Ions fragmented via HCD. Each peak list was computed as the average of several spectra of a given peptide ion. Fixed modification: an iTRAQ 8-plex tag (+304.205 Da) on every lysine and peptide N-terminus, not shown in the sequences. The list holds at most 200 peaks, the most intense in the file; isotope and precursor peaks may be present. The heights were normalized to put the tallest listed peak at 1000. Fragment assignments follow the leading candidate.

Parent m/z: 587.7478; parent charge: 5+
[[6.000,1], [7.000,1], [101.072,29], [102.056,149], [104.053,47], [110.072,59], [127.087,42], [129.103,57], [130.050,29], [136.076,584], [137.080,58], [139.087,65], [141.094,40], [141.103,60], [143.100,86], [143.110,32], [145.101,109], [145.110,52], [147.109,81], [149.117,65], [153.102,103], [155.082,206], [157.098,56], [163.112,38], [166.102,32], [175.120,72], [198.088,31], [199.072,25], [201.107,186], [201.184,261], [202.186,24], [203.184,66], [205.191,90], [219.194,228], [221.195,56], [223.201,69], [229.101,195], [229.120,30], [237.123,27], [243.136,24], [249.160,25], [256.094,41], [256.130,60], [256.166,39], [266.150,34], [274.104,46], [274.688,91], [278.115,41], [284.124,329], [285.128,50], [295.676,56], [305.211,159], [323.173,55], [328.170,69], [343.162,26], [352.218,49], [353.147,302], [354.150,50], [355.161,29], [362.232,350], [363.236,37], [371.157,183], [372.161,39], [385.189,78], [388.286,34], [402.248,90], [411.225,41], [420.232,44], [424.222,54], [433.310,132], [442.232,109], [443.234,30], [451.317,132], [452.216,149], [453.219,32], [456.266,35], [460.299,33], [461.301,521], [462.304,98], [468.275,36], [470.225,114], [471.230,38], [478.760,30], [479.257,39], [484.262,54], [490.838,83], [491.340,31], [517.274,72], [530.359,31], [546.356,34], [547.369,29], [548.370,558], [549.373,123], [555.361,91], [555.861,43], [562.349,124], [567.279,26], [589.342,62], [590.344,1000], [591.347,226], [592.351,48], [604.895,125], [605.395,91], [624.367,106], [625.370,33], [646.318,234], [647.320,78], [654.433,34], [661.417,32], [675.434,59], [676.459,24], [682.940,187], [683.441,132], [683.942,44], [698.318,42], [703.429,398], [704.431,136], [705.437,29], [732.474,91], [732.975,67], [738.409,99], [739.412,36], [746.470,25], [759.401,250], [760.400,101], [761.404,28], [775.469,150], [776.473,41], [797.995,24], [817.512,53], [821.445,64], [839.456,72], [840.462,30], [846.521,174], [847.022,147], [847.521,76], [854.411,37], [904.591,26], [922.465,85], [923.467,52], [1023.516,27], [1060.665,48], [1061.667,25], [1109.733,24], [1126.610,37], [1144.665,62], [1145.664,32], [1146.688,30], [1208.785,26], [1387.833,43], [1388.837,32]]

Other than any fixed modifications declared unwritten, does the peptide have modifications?
No modification to report.

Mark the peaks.
ion	m/z
y1 +K	451.317
y2 +P	548.370
y2^2+	274.688
y3^2+ +K	490.838
y4^2+ +E	555.361
y5 +V	1208.785
y5^2+	604.895
y6^2+ +V	654.433
y7^2+ +G	682.940
y8^2+ +V	732.474
y9^2+ +M	797.995
y10^2+ +P	846.521
b1 +G	362.232
b2 +V	461.301
b3 +E	590.344
b4 +L	703.429
y2-18	530.359
y4-18^2+	546.356
b9-18	1126.610
a2	433.310
a3	562.349
a4	675.434
int GES-18	256.094
int VGV	256.166
int GES	274.104
int PGE	284.124
int VPM	328.170
int APGE	355.161
int PGES	371.157
int PMVG	385.189
int ELAP	411.225
int PGESV	470.225
int PMVGV	484.262
int PGESVP	567.279
int VEK	661.417
immonium E	102.056
immonium M	104.053
intact tag	305.211
int PGE isotope	285.128
b1 isotope	363.236
int PGES isotope	372.161
b2 isotope	462.304
int PGESV isotope	471.230
y3^2+ isotope	491.340
y2 isotope	549.373
y4^2+ isotope	555.861
b3 isotope	591.347
b3 2nd isotope	592.351
y5^2+ isotope	605.395
y7^2+ isotope	683.441
y7^2+ 2nd isotope	683.942
b4 isotope	704.431
b4 2nd isotope	705.437
y8^2+ isotope	732.975
y10^2+ isotope	847.022
y10^2+ 2nd isotope	847.521

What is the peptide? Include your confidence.
GVELAPGESVPMVGVVEKPK (high, 99%)

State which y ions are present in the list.
y1, y2, y3, y4, y5, y6, y7, y8, y9 and y10.

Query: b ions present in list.
b1, b2, b3 and b4.

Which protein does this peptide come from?
UTP--glucose-1-phosphate uridylyltransferase (galU, P0AEP3), residues 185 to 204.